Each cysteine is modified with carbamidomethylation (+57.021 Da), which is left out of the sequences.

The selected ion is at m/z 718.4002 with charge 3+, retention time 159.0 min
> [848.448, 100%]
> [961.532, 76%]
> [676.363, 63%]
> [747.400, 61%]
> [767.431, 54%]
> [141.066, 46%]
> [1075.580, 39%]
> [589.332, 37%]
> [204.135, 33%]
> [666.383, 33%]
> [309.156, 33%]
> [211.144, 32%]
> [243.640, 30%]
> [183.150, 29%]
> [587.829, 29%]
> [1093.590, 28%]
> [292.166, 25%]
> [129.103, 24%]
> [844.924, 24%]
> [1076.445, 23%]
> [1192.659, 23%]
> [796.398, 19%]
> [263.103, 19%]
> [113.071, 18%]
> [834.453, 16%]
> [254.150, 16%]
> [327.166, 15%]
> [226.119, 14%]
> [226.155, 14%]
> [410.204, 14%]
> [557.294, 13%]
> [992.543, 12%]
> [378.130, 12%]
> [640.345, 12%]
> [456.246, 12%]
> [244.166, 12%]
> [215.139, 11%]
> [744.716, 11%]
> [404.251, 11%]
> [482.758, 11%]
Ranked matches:
1. PLPTSGITPGATVLTASGQTVGK (0.99)
Mods: none; Explained intensity: 65%; Bond coverage: 12 of 22; Source protein: Iron-sulfur cluster assembly factor IBA57, mitochondrial (IBA57, Q5T440); Location: 287-309; Order not fixed by the main ion series: P1-L2, P3-I7, P9-A11, G18-Q19, T20-V21, G22-K23
Peak annotations:
848.45,y9
961.53,y10
676.36,y7
747.40,y8
767.43,b8
1075.58,b12-H2O
589.33,y6
204.14,y2
666.38,b7
211.14,b2
183.15,a2
1093.59,b12
129.10,y1-H2O
1192.66,b13
327.17,int TPGA
226.12,int PGA
557.29,int PTSGIT
992.54,b11
456.25,int PTSGI
215.14,int IT
404.25,y4

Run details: The sample under study is from Homo sapiens. Experimental condition: material: cells; strain: 143B.TK- and its rho0 derivative (mixed); method: SILAC labelling, Q Exactive; silac mix: rho0 cells versus parental 143B.TK- cells. Fragmentation by HCD.